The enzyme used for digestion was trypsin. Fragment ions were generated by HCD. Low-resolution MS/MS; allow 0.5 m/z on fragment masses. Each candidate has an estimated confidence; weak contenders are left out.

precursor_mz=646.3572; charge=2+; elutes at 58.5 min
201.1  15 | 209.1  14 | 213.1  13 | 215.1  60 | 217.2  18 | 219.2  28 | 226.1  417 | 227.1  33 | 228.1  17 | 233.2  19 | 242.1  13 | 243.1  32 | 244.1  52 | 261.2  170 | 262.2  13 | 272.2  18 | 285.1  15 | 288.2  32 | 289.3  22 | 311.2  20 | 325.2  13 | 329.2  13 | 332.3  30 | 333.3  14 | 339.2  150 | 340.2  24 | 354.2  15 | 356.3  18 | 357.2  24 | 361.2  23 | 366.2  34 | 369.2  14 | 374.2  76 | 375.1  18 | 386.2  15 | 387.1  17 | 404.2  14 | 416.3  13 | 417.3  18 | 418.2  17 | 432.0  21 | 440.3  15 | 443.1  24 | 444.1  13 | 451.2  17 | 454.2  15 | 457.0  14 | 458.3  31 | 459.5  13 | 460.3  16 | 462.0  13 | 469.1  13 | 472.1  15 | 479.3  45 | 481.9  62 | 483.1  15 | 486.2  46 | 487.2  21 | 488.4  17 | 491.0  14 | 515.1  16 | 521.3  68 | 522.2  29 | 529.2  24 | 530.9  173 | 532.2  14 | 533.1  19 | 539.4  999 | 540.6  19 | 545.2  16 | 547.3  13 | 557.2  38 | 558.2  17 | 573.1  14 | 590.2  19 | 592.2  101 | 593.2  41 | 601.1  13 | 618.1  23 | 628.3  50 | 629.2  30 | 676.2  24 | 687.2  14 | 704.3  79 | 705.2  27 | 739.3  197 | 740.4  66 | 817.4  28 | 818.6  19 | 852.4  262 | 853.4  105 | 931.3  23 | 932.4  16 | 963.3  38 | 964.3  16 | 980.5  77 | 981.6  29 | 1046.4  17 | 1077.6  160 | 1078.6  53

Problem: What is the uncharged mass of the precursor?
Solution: 1290.700 Da, found by subtracting 1.00728 from the m/z and multiplying the difference by 2.

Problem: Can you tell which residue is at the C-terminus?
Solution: The residue is lysine (K).

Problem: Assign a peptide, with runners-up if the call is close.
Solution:
1. DVPQLFAFINK | 99%

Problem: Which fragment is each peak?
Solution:
m/z 261.2: y2 +NK
m/z 374.2: y3 +I
m/z 521.3: y4 +F
m/z 592.2: y5 +A
m/z 739.3: y6 +F
m/z 852.4: y7 +L
m/z 980.5: y8 +Q
m/z 1077.6: y9 +P
m/z 539.4: y9++
m/z 215.1: b2 +DV
m/z 243.1: y2-H2O
m/z 244.1: y2-NH3
m/z 357.2: y3-NH3
m/z 375.1: y3 iso1
m/z 522.2: y4 iso1
m/z 593.2: y5 iso1
m/z 740.4: y6 iso1
m/z 853.4: y7 iso1
m/z 981.6: y8 iso1
m/z 1078.6: y9 iso1

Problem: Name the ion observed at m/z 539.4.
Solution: Peak at m/z 539.4, assigned y9++: the last 9 residues (PQLFAFINK), charge 2+.

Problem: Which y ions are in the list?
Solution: y2, y3, y4, y5, y6, y7, y8 and y9.